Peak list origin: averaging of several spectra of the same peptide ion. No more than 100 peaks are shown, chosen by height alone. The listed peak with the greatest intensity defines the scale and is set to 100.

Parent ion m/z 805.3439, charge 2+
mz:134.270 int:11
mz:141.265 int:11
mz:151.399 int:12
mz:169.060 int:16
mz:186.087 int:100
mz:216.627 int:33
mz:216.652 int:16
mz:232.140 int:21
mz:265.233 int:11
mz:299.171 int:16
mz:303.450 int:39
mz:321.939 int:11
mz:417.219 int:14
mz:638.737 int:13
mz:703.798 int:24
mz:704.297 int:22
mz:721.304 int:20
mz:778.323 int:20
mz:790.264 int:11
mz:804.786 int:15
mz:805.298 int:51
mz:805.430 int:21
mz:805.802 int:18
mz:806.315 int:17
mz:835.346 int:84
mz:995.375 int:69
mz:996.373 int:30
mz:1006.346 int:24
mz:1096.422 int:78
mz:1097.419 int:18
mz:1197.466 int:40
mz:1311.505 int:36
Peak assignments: 186.087 b2, 835.346 y9, 1096.422 y11, 995.375 y10, 1197.466 y12, 1311.505 y13, 996.373 y10 iso1, 703.798 y14-H2O++, 704.297 y14-H2O++ iso1, 232.140 y2, 778.323 y8, 721.304 y7, 1097.419 y11 iso1, 299.171 b3, 169.060 b2-NH3, 417.219 y4
Proposed peptide: GQLNTTC(+57.02)GGGSC(+57.02)GQGR
Posterior probability: 99%
Alternatives: none close
Formula: C59H100N24O25S2; Calculated monoisotopic mass: 1608.6733 Da; Cleavages seen: 10 of 15; Stretches of unproven order: G1-Q2, G10-C12, G13-Q14, G15-R16

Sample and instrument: Source species: Escherichia coli. The fragmentation method was HCD.